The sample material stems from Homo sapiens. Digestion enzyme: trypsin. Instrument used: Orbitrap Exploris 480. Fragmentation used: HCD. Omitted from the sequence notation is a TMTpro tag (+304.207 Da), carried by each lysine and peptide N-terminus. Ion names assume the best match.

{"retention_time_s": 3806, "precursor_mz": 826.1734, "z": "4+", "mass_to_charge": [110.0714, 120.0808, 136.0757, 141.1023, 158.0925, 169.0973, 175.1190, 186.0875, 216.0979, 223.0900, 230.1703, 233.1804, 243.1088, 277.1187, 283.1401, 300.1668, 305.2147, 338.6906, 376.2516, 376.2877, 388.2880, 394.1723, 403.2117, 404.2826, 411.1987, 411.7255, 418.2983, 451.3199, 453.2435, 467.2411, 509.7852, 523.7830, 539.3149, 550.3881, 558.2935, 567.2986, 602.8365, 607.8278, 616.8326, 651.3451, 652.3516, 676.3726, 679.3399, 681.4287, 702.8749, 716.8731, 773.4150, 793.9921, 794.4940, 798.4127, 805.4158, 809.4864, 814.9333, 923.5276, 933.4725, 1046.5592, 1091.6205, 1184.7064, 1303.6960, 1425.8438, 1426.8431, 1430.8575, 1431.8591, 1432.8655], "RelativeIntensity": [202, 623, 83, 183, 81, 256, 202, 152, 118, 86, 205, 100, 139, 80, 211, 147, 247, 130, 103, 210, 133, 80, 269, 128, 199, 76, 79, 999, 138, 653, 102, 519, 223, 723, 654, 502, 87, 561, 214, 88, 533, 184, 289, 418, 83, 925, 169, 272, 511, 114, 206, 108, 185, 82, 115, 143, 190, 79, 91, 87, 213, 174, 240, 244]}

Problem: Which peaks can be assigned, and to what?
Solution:
- y1 +K, 451.3199
- y2 +V, 550.3881
- y3 +M, 681.4287
- y4 +Q, 809.4864
- y5 +N, 923.5276
- y7 +PA, 1091.6205
- b1 +A, 376.2516
- b2 +Y, 539.3149
- b3 +H, 676.3726
- b3^2, 338.6906
- b4 +E, 805.4158
- b4^2, 403.2117
- b5 +Q, 933.4725
- b5^2, 467.2411
- b6 +L, 1046.5592
- b6^2, 523.7830
- b7^2 +S, 567.2986
- b8^2 +V, 616.8326
- b9 +A, 1303.6960
- b9^2, 652.3516
- b10^2 +E, 716.8731
- b11^2 +I, 773.4150
- b7-H2O^2, 558.2935
- b8-H2O^2, 607.8278
- b12-H2O^2, 814.9333
- internal PA-CO, 141.1023
- internal NA-CO, 158.0925
- internal PA, 169.0973
- internal NA, 186.0875
- internal TN, 216.0979
- internal NQ, 243.1088
- internal FE, 277.1187
- internal PAN, 283.1401
- internal PANQ, 411.1987
- immonium H, 110.0714
- immonium F, 120.0808
- immonium Y, 136.0757
- tag ion, 305.2147

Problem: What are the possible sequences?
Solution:
  AYHEQLSVAEITNACFEPANQMVK (confident, 99%)

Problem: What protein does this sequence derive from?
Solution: Tubulin alpha-1A chain (TUBA1A, Q71U36), residues 281 to 304 (not unique: other genes encoding it, 4).

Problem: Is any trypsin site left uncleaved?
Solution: None present.

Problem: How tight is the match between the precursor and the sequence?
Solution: By calculation the m/z is 826.1765, which means an error of -3.7 ppm.